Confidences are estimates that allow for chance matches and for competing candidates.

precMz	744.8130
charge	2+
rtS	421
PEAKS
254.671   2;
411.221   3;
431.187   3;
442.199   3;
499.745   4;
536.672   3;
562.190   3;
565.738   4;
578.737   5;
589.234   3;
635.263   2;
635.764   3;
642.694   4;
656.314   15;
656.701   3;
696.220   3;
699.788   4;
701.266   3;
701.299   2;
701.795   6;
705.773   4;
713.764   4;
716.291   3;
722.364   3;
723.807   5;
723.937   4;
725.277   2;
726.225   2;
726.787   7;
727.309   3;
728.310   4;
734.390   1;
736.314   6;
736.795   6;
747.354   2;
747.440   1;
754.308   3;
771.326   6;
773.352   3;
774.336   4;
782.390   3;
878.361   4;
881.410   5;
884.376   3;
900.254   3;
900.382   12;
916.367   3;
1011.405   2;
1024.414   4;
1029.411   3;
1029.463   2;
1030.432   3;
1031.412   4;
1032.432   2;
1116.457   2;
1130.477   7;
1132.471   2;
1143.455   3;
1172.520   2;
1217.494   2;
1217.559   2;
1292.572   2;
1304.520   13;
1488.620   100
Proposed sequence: SPSSTEEDYFGNR
P(correct): 99%
Modifications: none | Formula: C62H89N17O26 | Mass error: -3.4 ppm | Bond coverage: 8 of 12 | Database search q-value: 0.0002 | Protein match: 4930432K09Rik protein (Prr27, Q3SYJ2) | Residues: 27-39
Identified fragments:
- 1488.62: prec
- 656.31: y5
- 1304.52: y11
- 900.38: y7
- 1130.48: y9
- 736.31: prec-NH3 2+
- 565.74: y9 2+
- 1029.41: y8
- 442.20: b5-H2O
- 754.31: y6-NH3
- 1143.46: b10
- 1217.49: y10
- 1011.41: y8-H2O
- 701.30: y12 2+

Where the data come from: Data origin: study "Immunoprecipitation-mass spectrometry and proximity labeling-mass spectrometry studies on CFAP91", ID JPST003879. Organism: Mus musculus. Conditions of this sample: method: nanoLC-MS/MS, timsTOF Pro. enzyme=trypsin.